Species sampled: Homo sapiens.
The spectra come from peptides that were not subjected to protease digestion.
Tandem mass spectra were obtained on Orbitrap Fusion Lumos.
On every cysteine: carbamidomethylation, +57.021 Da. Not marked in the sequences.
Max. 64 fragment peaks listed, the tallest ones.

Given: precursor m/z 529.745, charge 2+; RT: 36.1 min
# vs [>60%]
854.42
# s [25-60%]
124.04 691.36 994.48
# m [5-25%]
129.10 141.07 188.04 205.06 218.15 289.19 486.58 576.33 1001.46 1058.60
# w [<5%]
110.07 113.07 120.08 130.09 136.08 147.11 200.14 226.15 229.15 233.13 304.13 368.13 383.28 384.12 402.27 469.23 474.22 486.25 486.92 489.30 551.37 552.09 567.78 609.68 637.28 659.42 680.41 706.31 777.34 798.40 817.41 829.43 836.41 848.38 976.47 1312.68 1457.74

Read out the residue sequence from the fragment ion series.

From precursor m/z 529.745 and charge 2+, the neutral mass comes to 1057.475 Da.

Starting from water plus a proton (19.018), the y series reads from the C-terminus:
y1 147.11: +128.09 = K
y2 218.15: +71.04 = A
y3 289.19: +71.04 = A
y4 402.27: +113.08 = L/I
y5 489.30: +87.03 = S
y6 576.33: +87.03 = S
y7 691.36: +115.03 = D
y8 854.42: +163.06 = Y
y9 1001.46: +147.04 = M(+15.99)
From the final y ion to the whole peptide (MH+): 57.02 = G

b ladder as read from the N-terminus, with a proton (1.007) as the base:
b2 205.06: +204.05 = maybe G + M(+15.99); order not shown
b3 368.13: +163.07 = Y

Calculated mass 1057.475 Da; matched peptide GM[Oxidation]YDSSLAAK. Note that the steps do not separate L from I.

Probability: 99%
Fragment assignments:
y1-H2O	129.10
y1-NH3	130.09
Imm-Y	136.08
b2-CH4SO	141.07
y1	147.11
y2-H2O	200.14
b2	205.06
y2	218.15
y3	289.19
b3-CH4SO	304.13
b3	368.13
y4	402.27
y5	489.30
y6	576.33
y7	691.36
b7-CH4SO	706.31
b8-CH4SO	777.34
y8-H2O	836.41
b9-CH4SO	848.38
y8	854.42
y9	1001.46